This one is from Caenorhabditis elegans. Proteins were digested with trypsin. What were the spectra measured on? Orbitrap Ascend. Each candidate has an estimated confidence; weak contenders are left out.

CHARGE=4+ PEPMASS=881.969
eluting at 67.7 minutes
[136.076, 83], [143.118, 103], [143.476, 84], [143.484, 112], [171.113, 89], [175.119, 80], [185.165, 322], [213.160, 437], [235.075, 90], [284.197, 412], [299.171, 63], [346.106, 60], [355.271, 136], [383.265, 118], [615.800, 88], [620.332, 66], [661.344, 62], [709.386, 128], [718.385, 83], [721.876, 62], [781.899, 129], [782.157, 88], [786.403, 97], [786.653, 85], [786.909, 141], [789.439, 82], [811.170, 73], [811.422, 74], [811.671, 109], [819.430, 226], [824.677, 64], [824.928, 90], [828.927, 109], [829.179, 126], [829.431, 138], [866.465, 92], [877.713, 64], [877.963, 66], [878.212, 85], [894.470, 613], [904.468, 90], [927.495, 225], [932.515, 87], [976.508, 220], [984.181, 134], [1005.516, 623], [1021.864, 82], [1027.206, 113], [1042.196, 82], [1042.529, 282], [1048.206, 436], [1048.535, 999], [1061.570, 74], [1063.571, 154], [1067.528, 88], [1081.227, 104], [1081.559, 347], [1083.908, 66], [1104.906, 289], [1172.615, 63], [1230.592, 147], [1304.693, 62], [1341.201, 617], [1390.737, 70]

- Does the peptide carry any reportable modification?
  Reportable modification: yes; oxidation on M7 and carbamidomethylation on C26.

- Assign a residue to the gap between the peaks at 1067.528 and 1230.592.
  With a residue mass of 163.063, tyrosine (Y) matches the gap of 163.064.

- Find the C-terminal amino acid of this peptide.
  Arginine (R).

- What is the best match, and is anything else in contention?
  #1 LVAVQSM(+15.99)VPLETDVRLLSDIVYYDKC(+57.02)LNVR 99%

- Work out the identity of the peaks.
  136.076 -> immonium Y; 143.118 -> internal VA-CO; 171.113 -> internal VA; 175.119 -> y1; 185.165 -> a2; 213.160 -> b2; 235.075 -> internal SM(+15.99); 284.197 -> b3; 299.171 -> internal AVQ; 355.271 -> a4; 383.265 -> b4; 615.800 -> y9++; 661.344 -> y5; 709.386 -> y17+++; 721.876 -> y11++; 789.439 -> y6; 811.170 -> y27++++; 811.422 -> y27++++ iso1; 811.671 -> y27++++ iso2; 819.430 -> b15-NH3++; 828.927 -> y28++++; 829.179 -> y28++++ iso1; 829.431 -> y28++++ iso2; 877.713 -> p-NH3++++; 877.963 -> p-NH3++++ iso1; 878.212 -> p-NH3++++ iso2; 894.470 -> y22+++; 904.468 -> y7; 927.495 -> y23+++; 932.515 -> b17-NH3++; 976.508 -> y24+++; 1005.516 -> y25+++; 1048.206 -> y26+++; 1048.535 -> y26+++ iso1; 1063.571 -> y17++; 1067.528 -> y8; 1081.227 -> y27+++; 1081.559 -> y27+++ iso1; 1104.906 -> y28+++; 1230.592 -> y9; 1341.201 -> y22++; 1390.737 -> y23++